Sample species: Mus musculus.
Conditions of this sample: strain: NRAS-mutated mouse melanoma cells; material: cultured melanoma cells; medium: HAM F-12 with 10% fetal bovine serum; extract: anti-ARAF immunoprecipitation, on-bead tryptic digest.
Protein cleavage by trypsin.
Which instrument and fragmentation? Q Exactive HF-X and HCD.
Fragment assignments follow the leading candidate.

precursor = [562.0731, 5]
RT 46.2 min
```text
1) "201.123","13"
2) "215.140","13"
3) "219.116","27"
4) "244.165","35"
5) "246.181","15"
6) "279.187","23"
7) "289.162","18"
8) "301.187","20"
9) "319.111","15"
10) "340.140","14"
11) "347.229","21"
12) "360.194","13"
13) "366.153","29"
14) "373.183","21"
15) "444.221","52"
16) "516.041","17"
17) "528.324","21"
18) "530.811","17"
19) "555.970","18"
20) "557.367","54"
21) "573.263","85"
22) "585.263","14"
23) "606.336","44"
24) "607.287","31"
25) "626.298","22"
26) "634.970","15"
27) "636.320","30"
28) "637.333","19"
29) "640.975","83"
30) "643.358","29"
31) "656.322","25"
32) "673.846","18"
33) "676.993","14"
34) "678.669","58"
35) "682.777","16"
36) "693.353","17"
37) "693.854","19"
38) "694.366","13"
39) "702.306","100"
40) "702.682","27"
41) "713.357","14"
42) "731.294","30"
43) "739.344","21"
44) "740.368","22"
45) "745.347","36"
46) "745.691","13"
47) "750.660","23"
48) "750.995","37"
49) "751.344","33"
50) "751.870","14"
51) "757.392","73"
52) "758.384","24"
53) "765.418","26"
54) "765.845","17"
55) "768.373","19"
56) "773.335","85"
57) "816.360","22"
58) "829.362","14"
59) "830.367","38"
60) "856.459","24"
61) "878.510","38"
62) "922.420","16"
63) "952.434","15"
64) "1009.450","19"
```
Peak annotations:
246.181 → y2+
347.229 → y3+
557.367 → y5+
279.187 → y5++
607.287 → y17+++
640.975 → y18+++
678.669 → y19+++
373.183 → b3+
444.221 → b4+
573.263 → b5+
702.306 → b6+
773.335 → b7+
750.660 → b21+++
745.347 → a7+
750.995 → b21+++ iso1
Candidate sequences:
* RSEAEEAITSFNGHKPPGSSEPITVK with a calcium ion in place of two protons (+37.947 Da) (unlocalised) | 0.40
Measured neutral mass: 2805.329 Da